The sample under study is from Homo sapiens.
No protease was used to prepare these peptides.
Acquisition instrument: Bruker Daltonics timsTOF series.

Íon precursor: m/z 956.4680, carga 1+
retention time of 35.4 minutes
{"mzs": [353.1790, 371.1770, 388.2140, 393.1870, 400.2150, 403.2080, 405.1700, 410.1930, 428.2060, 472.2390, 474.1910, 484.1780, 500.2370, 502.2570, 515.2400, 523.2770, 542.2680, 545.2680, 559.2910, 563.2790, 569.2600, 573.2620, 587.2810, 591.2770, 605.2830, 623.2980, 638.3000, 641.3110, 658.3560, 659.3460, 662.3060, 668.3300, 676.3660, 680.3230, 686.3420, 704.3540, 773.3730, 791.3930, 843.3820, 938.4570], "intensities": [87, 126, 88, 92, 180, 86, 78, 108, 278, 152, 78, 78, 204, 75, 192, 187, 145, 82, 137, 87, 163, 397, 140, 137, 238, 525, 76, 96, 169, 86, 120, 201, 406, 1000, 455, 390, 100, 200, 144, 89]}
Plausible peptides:
- LYGPSSVSF | 0.99
Mods: none | Monoisotopic mass: 955.4651 Da | Matched intensity: 53% | Backbone bonds with an ion: 6 of 8 | Protein's organism: Homo sapiens
Peak assignments:
405.1700,int(YGPS)
500.2370,b5-H2O
587.2810,b6-H2O
605.2830,b6
623.2980,y6
662.3060,y7-H2O
676.3660,a7
680.3230,y7
686.3420,b7-H2O
704.3540,b7
773.3730,b8-H2O
791.3930,b8
843.3820,y8
938.4570,precursor-H2O